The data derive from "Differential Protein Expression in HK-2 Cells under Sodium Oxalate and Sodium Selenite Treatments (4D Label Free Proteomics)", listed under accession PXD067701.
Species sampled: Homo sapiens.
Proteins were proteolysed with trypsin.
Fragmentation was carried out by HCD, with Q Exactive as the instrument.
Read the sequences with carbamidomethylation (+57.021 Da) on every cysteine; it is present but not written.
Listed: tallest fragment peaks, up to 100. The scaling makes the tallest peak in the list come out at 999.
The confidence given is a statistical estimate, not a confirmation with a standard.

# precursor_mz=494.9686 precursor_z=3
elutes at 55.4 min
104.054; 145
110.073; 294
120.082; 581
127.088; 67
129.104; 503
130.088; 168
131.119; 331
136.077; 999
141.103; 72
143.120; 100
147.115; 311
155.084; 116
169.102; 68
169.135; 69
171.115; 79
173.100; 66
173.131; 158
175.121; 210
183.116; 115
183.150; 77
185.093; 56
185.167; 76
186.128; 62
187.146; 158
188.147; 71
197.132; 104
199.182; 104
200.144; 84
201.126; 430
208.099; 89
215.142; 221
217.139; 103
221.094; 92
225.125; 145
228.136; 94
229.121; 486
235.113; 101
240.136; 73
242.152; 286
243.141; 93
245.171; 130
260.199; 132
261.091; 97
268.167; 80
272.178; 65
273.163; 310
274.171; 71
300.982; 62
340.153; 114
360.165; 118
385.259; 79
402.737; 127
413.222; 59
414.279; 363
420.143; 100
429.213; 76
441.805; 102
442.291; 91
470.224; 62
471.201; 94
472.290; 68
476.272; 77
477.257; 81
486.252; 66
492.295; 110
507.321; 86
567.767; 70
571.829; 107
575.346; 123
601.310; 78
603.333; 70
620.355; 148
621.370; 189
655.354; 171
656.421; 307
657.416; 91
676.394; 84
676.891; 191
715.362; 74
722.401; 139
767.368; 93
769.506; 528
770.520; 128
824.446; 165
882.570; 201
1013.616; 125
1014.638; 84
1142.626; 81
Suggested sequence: LQVEMILNKPGLK
Estimated confidence: 0.99
Elemental formula: C67H119N17O18S
Calculated monoisotopic mass: 1481.8640 Da
Precursor error: +13.5 ppm
Matched intensity: 33%
Protein match: Aldo-keto reductase family 1 member B1 (AKR1B1, P15121)
Position in protein: 165-177
Species: Homo sapiens
Neutral mass: 1481.884 Da
Termini: one end was not made by the enzyme
Assignments: imm. M 104.054, y1-H2O 129.104, y1-NH3 130.088, y1 147.115, b2-NH3 225.125, b2 242.152, y2 260.199, int(PGL) 268.167, int(VEM) 360.165, y7^2 385.259, y4 414.279, y8^2 441.805, y9^2 507.321, y10^2 571.829, b5 601.310, b11-H2O^2 603.333, y11^2 621.370, y6 656.421, y12-H2O^2 676.394, y12-NH3^2 676.891, y7 769.506, y8 882.570, y9 1013.616